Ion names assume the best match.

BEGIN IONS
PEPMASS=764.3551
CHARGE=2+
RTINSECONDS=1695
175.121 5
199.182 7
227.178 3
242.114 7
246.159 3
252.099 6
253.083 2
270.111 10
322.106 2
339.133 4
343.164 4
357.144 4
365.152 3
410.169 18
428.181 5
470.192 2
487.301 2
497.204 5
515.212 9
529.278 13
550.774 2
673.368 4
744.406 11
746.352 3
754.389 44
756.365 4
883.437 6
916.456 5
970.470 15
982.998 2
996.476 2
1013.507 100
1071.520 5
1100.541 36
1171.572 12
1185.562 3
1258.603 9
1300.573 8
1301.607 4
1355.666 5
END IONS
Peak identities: 1013.507 -> y10, 1100.541 -> y11, 410.169 -> b4-H2O, 1171.572 -> y12, 744.406 -> y7, 270.111 -> b2, 1258.603 -> y13, 515.212 -> b5, 242.114 -> a2, 252.099 -> b2-H2O, 428.181 -> b4, 175.121 -> y1, 497.204 -> b5-H2O, 1355.666 -> y14, 916.456 -> y9, 357.144 -> b3, 343.164 -> internal PSAS, 673.368 -> y6, 339.133 -> b3-H2O, 550.774 -> y11^2+, 487.301 -> y4, 996.476 -> y10-NH3
Proposed sequence: [Carbamidomethyl]-DPSASPGDAGEQAIR (strong); or D[Carbamidomethyl]PSASPGDAGEQAIR (very weak)
These differ only in where the modification sits.
Mods: carbamidomethylation on the N-terminus | Chemical formula: C61H98N20O26 | Calculated mass: 1526.6961 Da | Error: -0.3 ppm | Cleavages seen: 10 of 14 | From protein: Vinculin (VCL, P18206) | Location: 286-300 | Observed mass: 1526.696 Da | Residues whose order the peaks leave open: G7-D8, G10-E11, Q12-I14

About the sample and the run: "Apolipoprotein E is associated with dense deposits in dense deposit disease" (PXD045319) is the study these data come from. The analysed material came from Homo sapiens. Sample details: material: laser-microdissected glomeruli (FFPE kidney biopsy); clinical group: C3 glomerulonephritis. Protease used: trypsin.